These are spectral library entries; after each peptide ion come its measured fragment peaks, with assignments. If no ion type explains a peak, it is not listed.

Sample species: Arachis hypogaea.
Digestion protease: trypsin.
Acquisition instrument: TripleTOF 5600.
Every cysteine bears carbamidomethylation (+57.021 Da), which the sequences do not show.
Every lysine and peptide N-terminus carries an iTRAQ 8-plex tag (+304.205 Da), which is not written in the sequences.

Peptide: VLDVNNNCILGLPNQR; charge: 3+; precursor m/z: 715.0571
m/z 175.118 I 344 "y1"
m/z 404.276 I 1000 "b1"
m/z 497.251 I 266 "y4-NH3"
m/z 514.281 I 790 "y4"
m/z 517.370 I 344 "b2"
m/z 627.360 I 211 "y5"
m/z 632.396 I 824 "b3"
m/z 684.369 I 513 "y6"
m/z 731.452 I 243 "b4"
m/z 797.465 I 557 "y7"
m/z 845.507 I 178 "b5"
m/z 1233.609 I 190 "b8"
Estimated confidence: secure

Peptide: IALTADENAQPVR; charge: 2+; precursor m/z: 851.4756
m/z 175.117 I 35 "y1"
m/z 354.220 I 45 "y3-NH3"
m/z 418.295 I 188 "b1"
m/z 489.338 I 109 "b2"
m/z 602.415 I 21 "b3"
m/z 684.380 I 52 "y6"
m/z 796.390 I 20 "y7-NH3"
m/z 813.425 I 94 "y7"
m/z 889.536 I 60 "b6"
m/z 928.437 I 16 "y8"
m/z 999.490 I 57 "y9"
m/z 1100.531 I 60 "y10"
m/z 1213.629 I 26 "y11"
m/z 1284.643 I 198 "y12"
m/z 1331.719 I 36 "b10"
m/z 1701.943 I 1000 "prec"
Estimated confidence: secure